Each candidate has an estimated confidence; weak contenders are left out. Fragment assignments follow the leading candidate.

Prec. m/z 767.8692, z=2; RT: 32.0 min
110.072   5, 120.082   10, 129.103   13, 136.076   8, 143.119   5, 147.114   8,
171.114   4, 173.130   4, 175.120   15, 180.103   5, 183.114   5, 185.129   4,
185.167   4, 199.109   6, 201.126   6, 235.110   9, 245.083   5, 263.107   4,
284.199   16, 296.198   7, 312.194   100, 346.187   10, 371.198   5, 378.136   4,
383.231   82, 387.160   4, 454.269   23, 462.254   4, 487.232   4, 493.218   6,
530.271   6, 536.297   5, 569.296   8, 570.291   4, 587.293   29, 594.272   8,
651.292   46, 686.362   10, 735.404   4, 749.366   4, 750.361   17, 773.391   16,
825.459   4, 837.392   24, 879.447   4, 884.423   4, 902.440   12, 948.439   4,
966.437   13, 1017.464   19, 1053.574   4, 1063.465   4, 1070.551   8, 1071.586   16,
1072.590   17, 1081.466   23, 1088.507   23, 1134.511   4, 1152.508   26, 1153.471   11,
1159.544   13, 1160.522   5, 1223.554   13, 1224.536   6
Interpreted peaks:
- a2, 171.114
- y1, 175.120
- int(LA), 185.129
- b2, 199.109
- a3, 284.199
- b3, 312.194
- y3, 346.187
- int(LAAD), 371.198
- b4, 383.231
- b5, 454.269
- y4, 493.218
- y5-CH4SO, 530.271
- b6, 569.296
- y6-CH4SO, 587.293
- y5, 594.272
- y6, 651.292
- y7-CH4SO, 686.362
- y7, 750.361
- y8-CH4SO, 773.391
- y8, 837.392
- y9-CH4SO, 902.440
- y9, 966.437
- y10-CH4SO, 1017.464
- y10, 1081.466
- y11-CH4SO, 1088.507
- y11, 1152.508
- y12-CH4SO, 1159.544
Leading candidate: [Formyl]-GILAADESVGTM[Oxidation]GNR
Confidence in the match: 90%
Next best: n/a
Explained intensity: 71%
Backbone bonds with an ion: 12 of 14
Protein: Fructose-bisphosphate aldolase B (ALDOB, P05062)
Residues whose order the peaks leave open: G1-I2, G13-N14

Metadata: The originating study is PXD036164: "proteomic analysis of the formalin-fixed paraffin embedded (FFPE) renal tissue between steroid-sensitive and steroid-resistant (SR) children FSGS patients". Species sampled: Homo sapiens. Sample details: material: kidney biopsy, formalin-fixed paraffin-embedded; clinical group: focal segmental glomerulosclerosis (children). The protein sample was treated with trypsin for digestion. Setup: Q Exactive HF, HCD.